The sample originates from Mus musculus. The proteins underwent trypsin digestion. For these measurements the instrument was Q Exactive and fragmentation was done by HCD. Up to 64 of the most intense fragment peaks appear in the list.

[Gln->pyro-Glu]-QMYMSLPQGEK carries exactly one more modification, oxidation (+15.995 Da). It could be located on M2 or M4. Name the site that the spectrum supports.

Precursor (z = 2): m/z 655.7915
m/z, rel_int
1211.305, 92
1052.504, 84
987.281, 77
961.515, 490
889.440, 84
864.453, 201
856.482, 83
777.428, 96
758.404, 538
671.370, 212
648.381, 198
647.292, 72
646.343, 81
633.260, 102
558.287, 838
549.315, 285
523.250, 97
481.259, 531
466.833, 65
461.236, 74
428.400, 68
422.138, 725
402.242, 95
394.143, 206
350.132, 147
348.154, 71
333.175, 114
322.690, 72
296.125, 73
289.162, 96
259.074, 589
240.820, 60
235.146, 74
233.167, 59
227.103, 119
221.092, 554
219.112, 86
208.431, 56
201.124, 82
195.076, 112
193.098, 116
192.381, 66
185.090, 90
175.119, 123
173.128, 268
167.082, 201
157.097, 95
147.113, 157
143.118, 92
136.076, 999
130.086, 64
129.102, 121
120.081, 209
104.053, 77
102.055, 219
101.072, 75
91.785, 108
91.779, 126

The modification sits at M2, so the peptide is [Gln->pyro-Glu]-QM[Oxidation]YMSLPQGEK. Take b2+ at 259.074, b3+ at 422.138 and y8+ at 889.440: this evidence fits M2 and not M4.

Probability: 99%
Peak labels: 101.072: immonium Q; 102.055: immonium E; 104.053: immonium M; 129.102: y1-H2O+; 130.086: y1-NH3+; 136.076: immonium Y; 147.113: y1+; 173.128: SL-CO internal; 195.076: b2-CH4SO+; 201.124: SL internal; 259.074: b2+; 333.175: y3+; 394.143: a3+; 422.138: b3+; 461.236: y4+; 558.287: y5+; 671.370: y6+; 758.404: y7+; 889.440: y8+; 1052.504: y9+
Probably co-isolated: YGEPSEVFINR [z=2] - 175.119: y1+; 221.092: b2+; 289.162: y2+; 350.132: b3+; 402.242: y3+; 549.315: y4+; 648.381: y5+; 777.428: y6+; 864.453: y7+; 961.515: y8+